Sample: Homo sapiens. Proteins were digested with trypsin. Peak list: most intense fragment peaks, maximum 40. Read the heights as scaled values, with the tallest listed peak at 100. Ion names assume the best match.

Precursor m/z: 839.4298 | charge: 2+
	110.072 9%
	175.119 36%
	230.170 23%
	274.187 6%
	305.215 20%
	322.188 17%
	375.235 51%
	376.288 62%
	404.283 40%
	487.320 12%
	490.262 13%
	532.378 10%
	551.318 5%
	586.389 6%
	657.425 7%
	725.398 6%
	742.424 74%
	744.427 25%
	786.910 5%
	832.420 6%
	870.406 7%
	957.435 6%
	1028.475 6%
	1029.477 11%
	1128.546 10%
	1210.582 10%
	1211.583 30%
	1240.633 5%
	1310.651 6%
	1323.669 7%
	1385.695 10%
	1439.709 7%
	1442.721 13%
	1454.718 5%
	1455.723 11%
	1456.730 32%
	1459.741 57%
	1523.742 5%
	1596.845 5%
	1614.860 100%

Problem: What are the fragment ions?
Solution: imm. H at 110.072; y1 at 175.119; y2 at 274.187; tag ion at 305.215; y3 at 375.235; a1 at 376.288; b1 at 404.283; b2-CH4SO at 487.320; y4 at 490.262; b2 at 551.318; b3-CH4SO at 586.389; b4-CH4SO at 657.425; y7 at 870.406; y8 at 957.435; y9 at 1028.475; y11-CH4SO at 1210.582

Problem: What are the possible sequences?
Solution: (+304.21)-VM(+15.99)VASHNEDTVR [99%]

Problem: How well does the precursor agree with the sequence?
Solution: The mass error is -1.6 ppm, as the calculated m/z is 839.4311.

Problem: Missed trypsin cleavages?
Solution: Zero missed sites.